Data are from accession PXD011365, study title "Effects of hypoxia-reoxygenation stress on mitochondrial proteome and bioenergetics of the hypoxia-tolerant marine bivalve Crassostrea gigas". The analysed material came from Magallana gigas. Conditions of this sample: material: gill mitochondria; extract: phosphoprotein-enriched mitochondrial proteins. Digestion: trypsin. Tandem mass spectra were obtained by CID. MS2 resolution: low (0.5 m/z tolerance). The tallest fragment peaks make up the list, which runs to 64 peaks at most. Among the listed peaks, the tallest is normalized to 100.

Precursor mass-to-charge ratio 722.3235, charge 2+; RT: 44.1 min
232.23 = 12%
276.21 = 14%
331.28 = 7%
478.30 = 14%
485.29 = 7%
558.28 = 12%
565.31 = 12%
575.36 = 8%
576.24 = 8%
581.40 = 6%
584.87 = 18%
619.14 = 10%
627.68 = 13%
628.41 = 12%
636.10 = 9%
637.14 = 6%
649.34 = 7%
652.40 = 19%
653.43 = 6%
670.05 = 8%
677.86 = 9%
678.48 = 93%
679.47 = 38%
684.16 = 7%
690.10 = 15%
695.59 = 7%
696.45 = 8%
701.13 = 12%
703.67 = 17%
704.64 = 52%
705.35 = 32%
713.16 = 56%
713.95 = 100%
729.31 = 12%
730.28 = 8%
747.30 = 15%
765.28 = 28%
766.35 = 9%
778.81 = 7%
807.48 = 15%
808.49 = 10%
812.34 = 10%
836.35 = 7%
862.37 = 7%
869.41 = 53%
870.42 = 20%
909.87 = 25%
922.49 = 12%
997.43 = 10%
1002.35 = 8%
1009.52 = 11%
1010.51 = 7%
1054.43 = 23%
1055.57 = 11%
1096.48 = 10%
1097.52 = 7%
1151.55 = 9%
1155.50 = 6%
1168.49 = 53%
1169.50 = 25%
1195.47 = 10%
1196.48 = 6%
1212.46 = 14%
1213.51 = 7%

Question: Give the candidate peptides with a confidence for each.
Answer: FQNGQGC[Carbamidomethyl]SSFVGR (prob. 0.99)

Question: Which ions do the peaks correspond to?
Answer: 232.23: y2 | 331.28: y3 | 478.30: y4 | 565.31: y5 | 652.40: y6 | 812.34: y7 | 869.41: y8 | 997.43: y9 | 1054.43: y10 | 1168.49: y11 | 584.87: y11 2+ | 276.21: b2 | 575.36: b5 | 1212.46: b11 | 1151.55: y11-NH3 | 558.28: b5-NH3 | 862.37: b8-NH3 | 1096.48: b10-NH3 | 1195.47: b11-NH3 | 713.16: p-H2O 2+ | 653.43: y6 13C | 870.42: y8 13C | 1055.57: y10 13C | 1097.52: b10-NH3 13C | 1169.50: y11 13C | 1196.48: b11-NH3 13C | 1213.51: b11 13C